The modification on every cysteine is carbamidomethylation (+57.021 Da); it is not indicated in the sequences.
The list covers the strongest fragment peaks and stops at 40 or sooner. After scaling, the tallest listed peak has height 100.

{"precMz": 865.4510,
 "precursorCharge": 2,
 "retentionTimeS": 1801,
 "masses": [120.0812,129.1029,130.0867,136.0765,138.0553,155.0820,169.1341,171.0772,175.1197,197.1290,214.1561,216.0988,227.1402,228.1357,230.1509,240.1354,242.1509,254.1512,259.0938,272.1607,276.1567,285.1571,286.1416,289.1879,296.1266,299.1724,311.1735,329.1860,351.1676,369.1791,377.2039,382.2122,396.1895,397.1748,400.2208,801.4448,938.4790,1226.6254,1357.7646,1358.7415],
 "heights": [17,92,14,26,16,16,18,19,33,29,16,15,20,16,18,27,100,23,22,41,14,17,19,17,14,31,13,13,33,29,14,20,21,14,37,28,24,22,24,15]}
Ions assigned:
ion	m/z
immonium F	120.0812
b2	240.1354
y2	276.1567
b3-H2O	351.1676
b3	369.1791
y3	377.2039
y7	801.4448
ID: (-17.03)-QKEPTNTFPVVETKE
P(correct): 90%
Formula: C77H120N18O27; Error: +17.6 ppm; Share of listed intensity explained: 16%; Bonds covered: 5 of 14; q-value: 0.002; Organism: Cavia porcellus; Precursor neutral mass: 1728.887 Da; Order not shown by the fragments: Q1-K2, P4-F8, P9-E12, K14-E15

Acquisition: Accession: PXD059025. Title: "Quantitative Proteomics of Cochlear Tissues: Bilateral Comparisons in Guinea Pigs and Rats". Organisms in this study: Rattus norvegicus and Cavia porcellus. Experimental condition: run type: fraction series; material: cochlea (whole tissue); health: healthy; extract: SDS-PAGE in-gel trypsin digest; fraction: gel slice 2. Proteolysis: trypsin. Spectra were recorded on Q Exactive using HCD fragmentation.